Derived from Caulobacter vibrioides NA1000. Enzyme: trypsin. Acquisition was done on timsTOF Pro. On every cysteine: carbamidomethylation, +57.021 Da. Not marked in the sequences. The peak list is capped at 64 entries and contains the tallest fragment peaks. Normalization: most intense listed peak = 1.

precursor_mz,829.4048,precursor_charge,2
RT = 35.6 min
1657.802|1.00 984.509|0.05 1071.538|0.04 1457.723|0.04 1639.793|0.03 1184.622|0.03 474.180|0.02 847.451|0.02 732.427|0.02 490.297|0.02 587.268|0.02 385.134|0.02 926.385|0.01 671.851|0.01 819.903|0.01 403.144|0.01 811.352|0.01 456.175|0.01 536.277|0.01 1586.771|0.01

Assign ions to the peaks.
m/z 490.30: y4+
m/z 732.43: y6+
m/z 847.45: y7+
m/z 984.51: y8+
m/z 1071.54: y9+
m/z 536.28: y9++
m/z 1184.62: y10+
m/z 671.85: y12++
m/z 1457.72: y13+
m/z 1586.77: y14+
m/z 403.14: b4+
m/z 474.18: b5+
m/z 587.27: b6+
m/z 811.35: b8+
m/z 926.39: b9+
m/z 385.13: b4-H2O+
m/z 456.18: b5-H2O+
m/z 1657.80: parent+

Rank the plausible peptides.
1. AEDSALSHDLETLTR 0.99

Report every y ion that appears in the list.
y4, y6, y7, y8, y9, y10, y12, y13 and y14.

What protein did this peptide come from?
Chromosomal replication initiator protein DnaA (dnaA, B8GWW5), residues 472 to 486.

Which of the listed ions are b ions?
b4, b5, b6, b8 and b9.